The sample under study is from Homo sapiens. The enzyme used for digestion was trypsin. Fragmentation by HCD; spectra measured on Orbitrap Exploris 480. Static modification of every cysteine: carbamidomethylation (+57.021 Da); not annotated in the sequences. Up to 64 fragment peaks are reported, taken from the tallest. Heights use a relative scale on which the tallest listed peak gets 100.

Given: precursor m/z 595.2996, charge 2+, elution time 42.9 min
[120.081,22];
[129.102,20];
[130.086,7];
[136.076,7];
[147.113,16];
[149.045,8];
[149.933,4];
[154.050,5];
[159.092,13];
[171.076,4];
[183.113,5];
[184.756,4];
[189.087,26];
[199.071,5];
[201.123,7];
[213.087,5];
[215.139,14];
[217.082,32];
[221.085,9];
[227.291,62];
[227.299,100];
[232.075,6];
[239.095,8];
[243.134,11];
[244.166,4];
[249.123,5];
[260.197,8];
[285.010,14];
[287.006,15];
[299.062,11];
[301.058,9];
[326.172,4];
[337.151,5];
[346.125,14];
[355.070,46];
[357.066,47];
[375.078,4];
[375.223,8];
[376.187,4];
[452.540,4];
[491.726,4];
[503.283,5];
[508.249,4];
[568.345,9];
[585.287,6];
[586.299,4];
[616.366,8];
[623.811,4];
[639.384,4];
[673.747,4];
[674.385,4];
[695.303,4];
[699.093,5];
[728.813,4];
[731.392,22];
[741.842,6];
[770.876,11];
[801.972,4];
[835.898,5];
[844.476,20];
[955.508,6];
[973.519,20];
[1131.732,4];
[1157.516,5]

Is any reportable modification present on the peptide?
None to report.

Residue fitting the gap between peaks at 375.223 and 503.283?
Gap of 128.060 observed, consistent with residue mass 128.059 for glutamine (Q).

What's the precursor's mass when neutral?
1188.585 Da. Working: subtract the proton mass 1.00728 from the m/z, then multiply by 2.

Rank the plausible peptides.
* SEELDIQDLK - near certain

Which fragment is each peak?
147.113 y(1); 260.197 y(2); 375.223 y(3); 503.283 y(4); 616.366 y(5); 731.392 y(6); 844.476 y(7); 973.519 y(8); 217.082 b(2); 346.125 b(3); 129.102 y(1)-18; 130.086 y(1)-17; 955.508 y(8)-18; 199.071 b(2)-18; 189.087 a(2); 586.299 p-18^2

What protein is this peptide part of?
Apolipoprotein B-100 (APOB, P04114), residues 603 to 612.